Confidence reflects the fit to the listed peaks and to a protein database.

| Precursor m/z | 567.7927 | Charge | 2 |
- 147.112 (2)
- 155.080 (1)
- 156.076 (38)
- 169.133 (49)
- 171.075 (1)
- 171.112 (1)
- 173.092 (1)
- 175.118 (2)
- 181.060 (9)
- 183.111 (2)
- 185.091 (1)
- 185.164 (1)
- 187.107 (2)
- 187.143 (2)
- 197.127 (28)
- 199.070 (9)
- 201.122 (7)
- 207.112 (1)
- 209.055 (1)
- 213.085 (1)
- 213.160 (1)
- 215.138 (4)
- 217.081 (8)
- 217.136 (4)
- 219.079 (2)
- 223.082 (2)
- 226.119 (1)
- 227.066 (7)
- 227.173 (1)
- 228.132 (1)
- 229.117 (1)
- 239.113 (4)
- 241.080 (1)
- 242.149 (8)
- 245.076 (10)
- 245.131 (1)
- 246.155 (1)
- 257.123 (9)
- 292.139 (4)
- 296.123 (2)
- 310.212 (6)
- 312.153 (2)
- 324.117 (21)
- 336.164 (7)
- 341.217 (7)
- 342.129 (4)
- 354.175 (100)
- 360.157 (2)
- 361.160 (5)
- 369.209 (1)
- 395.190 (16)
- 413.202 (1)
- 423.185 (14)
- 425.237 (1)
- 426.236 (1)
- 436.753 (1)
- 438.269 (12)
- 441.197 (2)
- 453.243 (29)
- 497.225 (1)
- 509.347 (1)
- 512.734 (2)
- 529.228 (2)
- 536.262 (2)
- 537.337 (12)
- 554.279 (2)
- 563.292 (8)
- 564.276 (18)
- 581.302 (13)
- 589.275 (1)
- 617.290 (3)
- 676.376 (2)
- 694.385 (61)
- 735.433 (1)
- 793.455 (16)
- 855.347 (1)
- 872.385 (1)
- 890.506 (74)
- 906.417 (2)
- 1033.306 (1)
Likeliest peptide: EDPVLQVPTH, confident
Elemental formula: C50H79N13O17
Precursor mass error: -0.7 ppm
Explained intensity: 84%
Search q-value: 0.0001
Source protein: Serine/threonine-protein kinase/endoribonuclease IRE1 (ERN1, O75460)
Residues: 58-67
Peptide ends: one end was not made by the enzyme
Fragment matches:
354.175,y3
890.506,y8
694.385,y6
169.133,int PV-CO
156.076,y1
453.243,y4
197.127,int PV
324.117,b3-H2O
564.276,y5-NH3
793.455,y7
423.185,b4-H2O
581.302,y5
438.269,int PVLQ
537.337,int PVLQV
245.076,b2
257.123,y2
217.081,a2
242.149,int LQ
563.292,y5-H2O
227.066,b2-H2O
341.217,int VLQ
336.164,y3-H2O
310.212,int PVL
342.129,b3
239.113,y2-H2O
312.153,int DPV
441.197,b4
676.376,y6-H2O
554.279,b5
185.164,int VL-CO
213.160,int VL
426.236,int QVPT
213.085,int DP
185.091,int DP-CO
436.753,y8-H2O^2
228.132,int QV
413.202,a4
425.237,int DPVL

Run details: The sample under study is from Homo sapiens. Conditions of this sample: strain: LS174T; material: colon epithelial cell line. Digestion enzyme: trypsin. Which instrument? Q Exactive. Multiply charged fragments may be listed at their singly charged m/z, since the data were charge-deconvoluted.